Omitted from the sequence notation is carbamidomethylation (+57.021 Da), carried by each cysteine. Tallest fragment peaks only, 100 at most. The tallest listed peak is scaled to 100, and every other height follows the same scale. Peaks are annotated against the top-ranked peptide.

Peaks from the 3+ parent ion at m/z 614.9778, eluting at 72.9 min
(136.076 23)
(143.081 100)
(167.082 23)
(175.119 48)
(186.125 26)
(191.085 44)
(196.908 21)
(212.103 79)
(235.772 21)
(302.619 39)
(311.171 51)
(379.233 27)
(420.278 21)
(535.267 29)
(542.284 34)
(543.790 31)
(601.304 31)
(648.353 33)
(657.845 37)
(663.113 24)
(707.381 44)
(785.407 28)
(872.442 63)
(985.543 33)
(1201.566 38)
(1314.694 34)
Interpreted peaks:
| m/z | ion |
|---|---|
| 175.119 | y1+ +R |
| 535.267 | y4+ +CTV |
| 648.353 | y5+ +I |
| 785.407 | y6+ +H |
| 872.442 | y7+ +S |
| 543.790 | y9++ +TL |
| 601.304 | y10++ +D |
| 1314.694 | y11+ +L |
| 657.845 | y11++ |
| 707.381 | y12++ +V |
| 191.085 | a2+ |
| 212.103 | int(PN) |
| 311.171 | int(PNV) |
Peptide call: SMPNVLDTLSHICTVR
ID confidence: 99%
Not ruled out: -
Mods: only the fixed ones
Error: -0.7 ppm
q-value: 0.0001
Taxon: Aspergillus brasiliensis
Residues whose order the peaks leave open: S1-N4, T8-L9, C13-V15

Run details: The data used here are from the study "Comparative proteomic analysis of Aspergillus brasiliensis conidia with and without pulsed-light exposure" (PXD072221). The specimen is from Aspergillus brasiliensis CBS 101740. Sample details: strain: CBS 101740; material: conidia; treatment: pulsed light; dose: 1.24 J/cm2. The digestion used trypsin. For these measurements the instrument was Q Exactive HF.